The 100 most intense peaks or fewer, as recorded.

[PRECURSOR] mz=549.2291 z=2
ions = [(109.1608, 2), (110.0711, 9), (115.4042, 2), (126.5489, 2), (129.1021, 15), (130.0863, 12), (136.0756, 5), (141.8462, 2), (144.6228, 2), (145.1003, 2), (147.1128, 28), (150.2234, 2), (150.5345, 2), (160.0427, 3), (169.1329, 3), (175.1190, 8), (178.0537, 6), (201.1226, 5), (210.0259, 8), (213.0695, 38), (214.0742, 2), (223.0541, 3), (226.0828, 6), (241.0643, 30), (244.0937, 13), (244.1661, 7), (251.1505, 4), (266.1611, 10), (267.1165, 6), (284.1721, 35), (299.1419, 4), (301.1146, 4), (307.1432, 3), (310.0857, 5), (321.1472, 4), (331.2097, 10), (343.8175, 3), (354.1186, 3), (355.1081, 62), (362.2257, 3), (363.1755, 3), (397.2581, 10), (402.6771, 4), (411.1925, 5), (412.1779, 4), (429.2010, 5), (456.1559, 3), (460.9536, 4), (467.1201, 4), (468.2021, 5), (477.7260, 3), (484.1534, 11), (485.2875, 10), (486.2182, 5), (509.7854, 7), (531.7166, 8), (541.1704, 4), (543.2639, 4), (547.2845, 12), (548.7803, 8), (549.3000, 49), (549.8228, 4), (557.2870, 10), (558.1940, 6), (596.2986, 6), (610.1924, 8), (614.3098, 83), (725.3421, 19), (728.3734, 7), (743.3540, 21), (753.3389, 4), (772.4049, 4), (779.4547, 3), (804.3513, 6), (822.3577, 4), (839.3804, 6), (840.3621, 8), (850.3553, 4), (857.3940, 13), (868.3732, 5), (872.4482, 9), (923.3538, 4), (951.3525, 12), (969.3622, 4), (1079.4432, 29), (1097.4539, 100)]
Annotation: 147.1128 [y1 +K]; 284.1721 [y2 +H]; 397.2581 [y3 +L]; 557.2870 [y4 +C(+57.02)]; 614.3098 [y5 +G]; 743.3540 [y6 +E]; 857.3940 [y7 +N]; 429.2010 [y7 2+]; 477.7260 [y8 2+ +P]; 241.0643 [b2 +C(+39.99)P]; 355.1081 [b3 +N]; 484.1534 [b4 +E]; 541.1704 [b5 +G]; 951.3525 [b8 +C(+57.02)LH]; 129.1021 [y1-H2O]; 130.0863 [y1-NH3]; 266.1611 [y2-H2O]; 299.1419 [y5-NH3 2+]; 725.3421 [y6-H2O]; 363.1755 [y6-H2O 2+]; 839.3804 [y7-H2O]; 840.3621 [y7-NH3]; 223.0541 [b2-H2O]; 467.1201 [b4-NH3]; 213.0695 [a2]; 456.1559 [a4]; 923.3538 [a8]; 1097.4539 [parent]; 226.0828 [internal NE-H2O]; 244.0937 [internal NE]; 251.1505 [internal LH]; 301.1146 [internal NEG]; 468.2021 [internal GC(+57.02)LH]; 110.0711 [Imm-H]; 214.0742 [a2 13C]
Peptide call: C(+39.99)PNEGC(+57.02)LHK
Reliability: 0.90
PTMs: cyclised carbamidomethylation on C1 and carbamidomethylation on C6 | Calculated monoisotopic mass: 1096.4430 Da | Precursor mass error: +0.6 ppm | Explained intensity: 65% | Cleavages seen: 8 of 8 | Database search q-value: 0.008 | Source protein: TNF receptor-associated factor 6 (TRAF6, Q9Y4K3) | Protein's organism: Homo sapiens | Measured neutral mass: 1096.444 Da

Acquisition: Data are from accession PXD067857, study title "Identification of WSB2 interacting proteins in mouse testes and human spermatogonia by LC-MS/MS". Species in the dataset: Homo sapiens and Mus musculus. Experimental condition: material: spermatogonia cell line lysate; treatment: anti-WSB2 pull-down. Peptides were generated by digestion with trypsin. Which instrument? Orbitrap Fusion Lumos. Processing: isotope clusters collapsed and converted to charge 1; other peaks left as measured.